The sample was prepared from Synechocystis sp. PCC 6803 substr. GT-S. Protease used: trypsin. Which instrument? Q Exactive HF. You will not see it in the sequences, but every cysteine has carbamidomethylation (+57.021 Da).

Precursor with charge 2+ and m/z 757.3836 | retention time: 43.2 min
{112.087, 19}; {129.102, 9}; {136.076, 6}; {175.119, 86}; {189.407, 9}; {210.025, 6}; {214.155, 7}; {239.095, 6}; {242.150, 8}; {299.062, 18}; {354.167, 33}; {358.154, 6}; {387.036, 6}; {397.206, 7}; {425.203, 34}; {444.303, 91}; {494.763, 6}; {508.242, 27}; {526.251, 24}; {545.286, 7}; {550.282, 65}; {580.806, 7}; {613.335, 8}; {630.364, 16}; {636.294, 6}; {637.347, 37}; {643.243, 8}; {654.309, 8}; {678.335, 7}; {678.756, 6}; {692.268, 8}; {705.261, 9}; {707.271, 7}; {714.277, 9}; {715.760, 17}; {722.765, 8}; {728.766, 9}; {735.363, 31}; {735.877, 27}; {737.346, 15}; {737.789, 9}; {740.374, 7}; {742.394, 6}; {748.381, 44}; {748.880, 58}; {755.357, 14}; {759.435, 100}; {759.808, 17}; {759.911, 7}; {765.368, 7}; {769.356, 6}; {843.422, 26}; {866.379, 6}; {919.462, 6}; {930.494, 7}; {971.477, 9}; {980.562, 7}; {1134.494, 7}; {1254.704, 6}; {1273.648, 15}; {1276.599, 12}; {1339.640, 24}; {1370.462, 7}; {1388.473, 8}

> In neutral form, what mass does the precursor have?
That works out to 1512.753 Da: (m/z − 1.00728) × 2.

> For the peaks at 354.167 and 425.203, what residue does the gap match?
The match is alanine (A): gap 71.036, residue mass 71.037.

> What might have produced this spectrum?
[-17.0265]-QEIATQTEADLRR
Probability correct: 99%

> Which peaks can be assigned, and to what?
444.303 [y3], 175.119 [y1], 748.880 [parent-H2O^2 13C], 748.381 [parent-H2O^2], 637.347 [y11^2], 425.203 [b4], 354.167 [b3], 508.242 [b5-H2O], 526.251 [b5], 1339.640 [b12], 112.087 [immonium R-NH3], 630.364 [y5], 737.346 [b7-H2O], 755.357 [b7], 654.309 [b6], 397.206 [a4], 545.286 [y9^2], 580.806 [y10^2], 636.294 [b6-H2O], 494.763 [y8^2]

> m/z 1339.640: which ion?
The peak at m/z 1339.640 is b12: the first 12 residues (QEIATQTEADLR), charge 1+.

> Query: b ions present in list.
b3, b4, b5, b6, b7 and b12.

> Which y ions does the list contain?
y1, y3, y5, y8, y9, y10 and y11.